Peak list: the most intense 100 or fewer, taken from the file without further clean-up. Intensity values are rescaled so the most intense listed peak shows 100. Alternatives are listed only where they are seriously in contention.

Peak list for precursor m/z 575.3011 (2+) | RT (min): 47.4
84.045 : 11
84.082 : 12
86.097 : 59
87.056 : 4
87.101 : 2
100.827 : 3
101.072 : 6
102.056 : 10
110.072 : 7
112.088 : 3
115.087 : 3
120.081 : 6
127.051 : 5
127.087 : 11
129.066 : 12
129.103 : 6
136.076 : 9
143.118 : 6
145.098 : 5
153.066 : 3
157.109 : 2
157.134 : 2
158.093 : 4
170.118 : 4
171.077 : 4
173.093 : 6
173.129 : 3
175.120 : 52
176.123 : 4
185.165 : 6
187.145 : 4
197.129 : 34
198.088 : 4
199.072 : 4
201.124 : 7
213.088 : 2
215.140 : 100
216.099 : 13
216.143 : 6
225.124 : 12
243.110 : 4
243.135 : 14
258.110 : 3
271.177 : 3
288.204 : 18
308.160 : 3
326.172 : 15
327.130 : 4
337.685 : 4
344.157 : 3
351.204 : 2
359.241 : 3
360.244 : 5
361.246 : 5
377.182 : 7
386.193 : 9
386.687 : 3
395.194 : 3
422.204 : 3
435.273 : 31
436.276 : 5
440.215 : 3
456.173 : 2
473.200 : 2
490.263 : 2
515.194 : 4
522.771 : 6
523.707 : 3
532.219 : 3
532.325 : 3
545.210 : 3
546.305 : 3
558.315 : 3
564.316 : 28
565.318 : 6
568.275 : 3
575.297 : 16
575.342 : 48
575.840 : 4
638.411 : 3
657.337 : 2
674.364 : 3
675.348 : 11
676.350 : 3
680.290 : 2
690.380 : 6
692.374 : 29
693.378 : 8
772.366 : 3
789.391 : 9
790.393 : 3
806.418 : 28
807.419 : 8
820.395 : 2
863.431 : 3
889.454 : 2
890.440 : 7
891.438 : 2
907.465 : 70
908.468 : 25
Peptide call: EITNQEFLR
Probability correct: 0.50
Alternatives: ELTNQEFLR [0.50]
These differ only by I and L, which have the same mass.
Peak annotations, taking the likeliest candidate: y1 = 175.120, y2 = 288.204, y3 = 435.273, y4 = 564.316, y5 = 692.374, y6 = 806.418, y7 = 907.465, b2 = 243.135, y1-H2O = 157.109, y1-NH3 = 158.093, y2-NH3 = 271.177, y4-H2O = 546.305, y5-H2O = 674.364, y5-NH3 = 675.348, y5-H2O++ = 337.685, y6-NH3 = 789.391, y7-H2O = 889.454, y7-NH3 = 890.440, b2-H2O = 225.124, b3-H2O = 326.172, b4-H2O = 440.215, b5-H2O = 568.275, a1 = 102.056, a2 = 215.140, p++ = 575.297, int(TN-H2O) = 198.088, int(TN) = 216.099, int(NQ) = 243.110, int(QE) = 258.110, int(TNQ) = 344.157, int(TNQE) = 473.200, E-H2O immonium = 84.045, L/I immonium = 86.097, N immonium = 87.056, Q immonium = 101.072, R-NH3 immonium = 112.088, F immonium = 120.081, L/I immonium 13C = 87.101, y1 13C = 176.123, a2 13C = 216.143, y3 13C = 436.276, y4 13C = 565.318, y5-NH3 13C = 676.350, y5 13C = 693.378, y6-NH3 13C = 790.393, y6 13C = 807.419, y7-NH3 13C = 891.438, y7 13C = 908.468

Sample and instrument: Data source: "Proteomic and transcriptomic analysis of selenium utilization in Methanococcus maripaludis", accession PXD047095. Sample from Methanococcus maripaludis. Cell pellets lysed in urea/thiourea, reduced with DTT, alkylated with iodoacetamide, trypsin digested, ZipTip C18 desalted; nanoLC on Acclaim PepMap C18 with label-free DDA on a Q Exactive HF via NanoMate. Experimental condition: strain: JJ (DSM 2067); genome: CP026606; material: cells; medium: McSe medium. Enzyme used for proteolysis: trypsin. The fragmentation method was HCD.